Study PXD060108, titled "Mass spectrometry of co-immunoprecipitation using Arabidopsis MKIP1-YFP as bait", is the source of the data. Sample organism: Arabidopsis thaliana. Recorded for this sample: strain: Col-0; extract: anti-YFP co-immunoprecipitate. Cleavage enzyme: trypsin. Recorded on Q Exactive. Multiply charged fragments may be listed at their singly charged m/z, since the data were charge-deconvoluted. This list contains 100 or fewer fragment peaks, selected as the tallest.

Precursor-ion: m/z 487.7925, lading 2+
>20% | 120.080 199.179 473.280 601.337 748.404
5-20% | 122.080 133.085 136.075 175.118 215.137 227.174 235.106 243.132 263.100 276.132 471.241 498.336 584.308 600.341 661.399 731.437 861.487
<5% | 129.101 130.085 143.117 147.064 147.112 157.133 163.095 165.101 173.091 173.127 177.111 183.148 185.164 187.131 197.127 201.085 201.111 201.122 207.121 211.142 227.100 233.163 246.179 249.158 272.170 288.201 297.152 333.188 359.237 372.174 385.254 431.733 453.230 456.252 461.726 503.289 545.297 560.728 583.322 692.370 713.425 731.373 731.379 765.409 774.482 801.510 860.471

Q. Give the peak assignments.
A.
175.118	y1
288.201	y2
359.237	y3
473.280	y4
601.337	y5
748.404	y6
861.487	y7
227.174	b2
456.252	y4-NH3
584.308	y5-NH3
731.379	y6-NH3
199.179	a2
276.132	int FQ
120.080	Imm-F

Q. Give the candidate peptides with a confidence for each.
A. {"LLFQNAIR": "near certain, 99%"}

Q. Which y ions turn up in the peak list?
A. y1, y2, y3, y4, y5, y6 and y7.

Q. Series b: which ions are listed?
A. b2.

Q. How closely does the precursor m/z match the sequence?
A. The theoretical m/z is 487.7927, which gives an error of -0.5 ppm.